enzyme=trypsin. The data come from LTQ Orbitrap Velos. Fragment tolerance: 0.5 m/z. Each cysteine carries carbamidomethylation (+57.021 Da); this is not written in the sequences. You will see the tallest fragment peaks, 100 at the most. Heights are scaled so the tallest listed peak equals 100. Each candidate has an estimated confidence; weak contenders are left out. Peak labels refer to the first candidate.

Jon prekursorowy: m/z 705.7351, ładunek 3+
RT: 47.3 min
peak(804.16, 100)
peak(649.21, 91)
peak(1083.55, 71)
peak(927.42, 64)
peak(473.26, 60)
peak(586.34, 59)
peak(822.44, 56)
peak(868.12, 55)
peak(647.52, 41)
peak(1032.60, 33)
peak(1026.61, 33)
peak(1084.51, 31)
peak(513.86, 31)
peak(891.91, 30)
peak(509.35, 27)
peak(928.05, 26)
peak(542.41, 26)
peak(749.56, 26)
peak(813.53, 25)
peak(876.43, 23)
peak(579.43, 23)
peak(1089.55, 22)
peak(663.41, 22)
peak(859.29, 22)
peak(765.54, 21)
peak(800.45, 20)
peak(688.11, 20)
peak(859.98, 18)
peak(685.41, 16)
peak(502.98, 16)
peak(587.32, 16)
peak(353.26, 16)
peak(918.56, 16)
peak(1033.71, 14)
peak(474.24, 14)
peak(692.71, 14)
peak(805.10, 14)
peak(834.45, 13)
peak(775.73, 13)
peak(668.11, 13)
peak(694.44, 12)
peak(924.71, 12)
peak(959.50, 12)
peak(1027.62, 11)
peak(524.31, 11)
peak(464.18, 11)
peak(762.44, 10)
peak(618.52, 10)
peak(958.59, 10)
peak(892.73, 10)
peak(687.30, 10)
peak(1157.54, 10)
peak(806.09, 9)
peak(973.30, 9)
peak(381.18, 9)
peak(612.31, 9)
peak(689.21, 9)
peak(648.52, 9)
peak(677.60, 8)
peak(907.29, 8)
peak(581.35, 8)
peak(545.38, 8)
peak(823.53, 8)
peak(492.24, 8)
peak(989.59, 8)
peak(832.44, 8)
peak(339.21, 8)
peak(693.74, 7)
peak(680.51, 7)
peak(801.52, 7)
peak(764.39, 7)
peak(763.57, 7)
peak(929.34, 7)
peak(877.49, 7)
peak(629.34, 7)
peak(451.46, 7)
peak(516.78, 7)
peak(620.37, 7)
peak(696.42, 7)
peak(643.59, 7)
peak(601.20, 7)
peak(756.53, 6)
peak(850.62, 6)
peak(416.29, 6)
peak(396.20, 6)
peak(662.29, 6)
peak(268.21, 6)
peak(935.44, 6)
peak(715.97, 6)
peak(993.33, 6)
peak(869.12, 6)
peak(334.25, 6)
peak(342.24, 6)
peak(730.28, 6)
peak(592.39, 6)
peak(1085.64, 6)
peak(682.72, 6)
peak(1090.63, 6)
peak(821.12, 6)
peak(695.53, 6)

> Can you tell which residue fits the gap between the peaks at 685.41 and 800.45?
They sit 115.04 apart, and that matches aspartate (D) (residue mass 115.03).

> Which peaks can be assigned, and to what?
- y3 +LQR, 416.29
- y4 +G, 473.26
- y5 +L, 586.34
- y6 +V, 685.41
- y7 +D, 800.45
- y9 +PE, 1026.61
- y9++, 513.86
- y10 +G, 1083.55
- y10++, 542.41
- y12++ +PI, 647.52
- y14++ +KQ, 775.73
- y15++ +G, 804.16
- y16++ +Q, 868.12
- y17++ +L, 924.71
- y18++ +P, 973.30
- y18+++, 649.21
- b3 +LGP, 268.21
- b4 +L, 381.18
- b5 +Q, 509.35
- b7 +GK, 694.44
- b8 +Q, 822.44
- b10 +PI, 1032.60
- b10++, 516.78
- b11 +G, 1089.55
- b11++, 545.38
- b14++ +PED, 715.97
- b15++ +V, 765.54
- b17++ +LG, 850.62
- b18++ +L, 907.29
- b5-NH3, 492.24
- a4, 353.26
- y4 13C, 474.24
- y5 13C, 587.32
- b7 13C, 695.53
- y7 13C, 801.52
- b8 13C, 823.53
- y9 13C, 1027.62
- b10 13C, 1033.71
- y10 13C, 1084.51
- b11 13C, 1090.63

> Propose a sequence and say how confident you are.
LGPLQGKQPIGPEDVLGLQR
Estimated confidence: near certain, 99%

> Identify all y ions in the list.
y3, y4, y5, y6, y7, y9, y10, y12, y14, y15, y16, y17 and y18.